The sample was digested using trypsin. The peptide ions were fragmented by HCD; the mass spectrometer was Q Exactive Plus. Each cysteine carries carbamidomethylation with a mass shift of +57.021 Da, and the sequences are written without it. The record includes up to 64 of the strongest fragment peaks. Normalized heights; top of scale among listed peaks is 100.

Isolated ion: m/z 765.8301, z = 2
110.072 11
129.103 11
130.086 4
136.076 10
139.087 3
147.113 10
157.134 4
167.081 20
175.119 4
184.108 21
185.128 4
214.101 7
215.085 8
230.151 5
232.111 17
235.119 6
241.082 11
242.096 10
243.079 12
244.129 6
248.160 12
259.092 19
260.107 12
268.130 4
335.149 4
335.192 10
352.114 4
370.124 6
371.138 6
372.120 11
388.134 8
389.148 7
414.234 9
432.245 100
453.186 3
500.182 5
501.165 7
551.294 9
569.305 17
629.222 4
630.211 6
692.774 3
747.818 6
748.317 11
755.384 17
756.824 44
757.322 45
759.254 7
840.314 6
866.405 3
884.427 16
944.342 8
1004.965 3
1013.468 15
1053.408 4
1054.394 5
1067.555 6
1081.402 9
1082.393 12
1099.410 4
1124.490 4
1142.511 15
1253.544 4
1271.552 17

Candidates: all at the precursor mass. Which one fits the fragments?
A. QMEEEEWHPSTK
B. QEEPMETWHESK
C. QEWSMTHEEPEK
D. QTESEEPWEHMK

Selected: A, QMEEEEWHPSTK.

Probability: 99%
Peaks accounted for: 147.113 = y1 | 248.160 = y2 | 335.192 = y3 | 432.245 = y4 | 569.305 = y5 | 755.384 = y6 | 884.427 = y7 | 1013.468 = y8 | 1142.511 = y9 | 1271.552 = y10 | 260.107 = b2 | 389.148 = b3 | 1099.410 = b8 | 692.774 = b11^2+ | 129.103 = y1-H2O | 130.086 = y1-NH3 | 230.151 = y2-H2O | 414.234 = y4-H2O | 551.294 = y5-H2O | 1124.490 = y9-H2O | 1253.544 = y10-H2O | 242.096 = b2-H2O | 243.079 = b2-NH3 | 371.138 = b3-H2O | 372.120 = b3-NH3 | 500.182 = b4-H2O | 501.165 = b4-NH3 | 629.222 = b5-H2O | 630.211 = b5-NH3 | 759.254 = b6-NH3 | 944.342 = b7-H2O | 1081.402 = b8-H2O | 1082.393 = b8-NH3 | 232.111 = a2 | 756.824 = prec-H2O^2+ | 757.322 = prec-NH3^2+ | 235.119 = int. HP | 241.082 = int. EE-H2O | 259.092 = int. EE | 370.124 = int. EEE-H2O | 388.134 = int. EEE | 453.186 = int. EWH | 110.072 = Imm-H